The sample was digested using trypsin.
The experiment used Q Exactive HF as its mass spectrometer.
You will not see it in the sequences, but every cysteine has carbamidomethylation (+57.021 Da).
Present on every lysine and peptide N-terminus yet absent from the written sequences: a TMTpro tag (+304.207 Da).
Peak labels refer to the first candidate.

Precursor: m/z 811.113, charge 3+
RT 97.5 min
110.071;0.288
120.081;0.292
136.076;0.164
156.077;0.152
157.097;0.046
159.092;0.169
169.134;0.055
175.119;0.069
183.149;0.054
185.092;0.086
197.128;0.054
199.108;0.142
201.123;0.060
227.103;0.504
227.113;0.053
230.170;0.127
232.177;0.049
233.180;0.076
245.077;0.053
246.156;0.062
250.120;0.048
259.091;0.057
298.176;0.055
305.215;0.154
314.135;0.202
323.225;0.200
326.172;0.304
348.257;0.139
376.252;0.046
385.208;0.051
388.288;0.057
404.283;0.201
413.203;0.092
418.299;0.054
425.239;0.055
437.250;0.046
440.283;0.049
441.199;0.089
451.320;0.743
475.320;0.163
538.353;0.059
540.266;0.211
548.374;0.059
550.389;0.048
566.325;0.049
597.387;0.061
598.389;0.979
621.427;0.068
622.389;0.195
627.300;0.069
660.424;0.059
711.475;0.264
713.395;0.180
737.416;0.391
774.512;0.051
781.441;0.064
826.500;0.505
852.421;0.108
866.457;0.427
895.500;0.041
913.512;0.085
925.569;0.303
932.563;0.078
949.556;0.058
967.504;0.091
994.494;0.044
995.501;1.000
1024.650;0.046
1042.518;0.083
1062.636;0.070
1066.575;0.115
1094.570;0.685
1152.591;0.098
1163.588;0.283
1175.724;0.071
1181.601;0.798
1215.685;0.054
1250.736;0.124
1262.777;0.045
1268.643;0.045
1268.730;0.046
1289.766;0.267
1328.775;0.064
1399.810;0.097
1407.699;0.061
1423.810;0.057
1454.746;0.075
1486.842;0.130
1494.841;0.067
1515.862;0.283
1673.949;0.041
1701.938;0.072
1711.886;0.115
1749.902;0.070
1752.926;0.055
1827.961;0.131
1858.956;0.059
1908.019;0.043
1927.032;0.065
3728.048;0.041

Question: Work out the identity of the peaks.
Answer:
y1	451.32
y2	598.39
y3	711.48
y4	826.50
y5	925.57
y8	1250.74
b1	404.28
b2	475.32
b3	622.39
b4	737.42
b5	866.46
b6	995.50
b7	1094.57
b8	1181.60
b10	1407.70
b8-H2O	1163.59
a6	967.50
a7	1066.58
internal SP-CO	157.10
internal SP	185.09
internal PE-CO	199.11
internal PE	227.10
internal DE	245.08
internal EE	259.09
internal SPE	314.14
internal PEV	326.17
internal EVSP	413.20
internal PEVV	425.24
internal PEVVD	540.27
immonium F	120.08
whole tag	305.22

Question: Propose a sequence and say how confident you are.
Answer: VAFDEEVSPEVVDIFK, probability 99%

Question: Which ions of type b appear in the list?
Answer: b1, b2, b3, b4, b5, b6, b7, b8 and b10.

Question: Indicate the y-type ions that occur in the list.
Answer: y1, y2, y3, y4, y5 and y8.

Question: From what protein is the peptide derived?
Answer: SET binding factor 2 (Sbf2, A0A8I6A009), residues 980 to 995.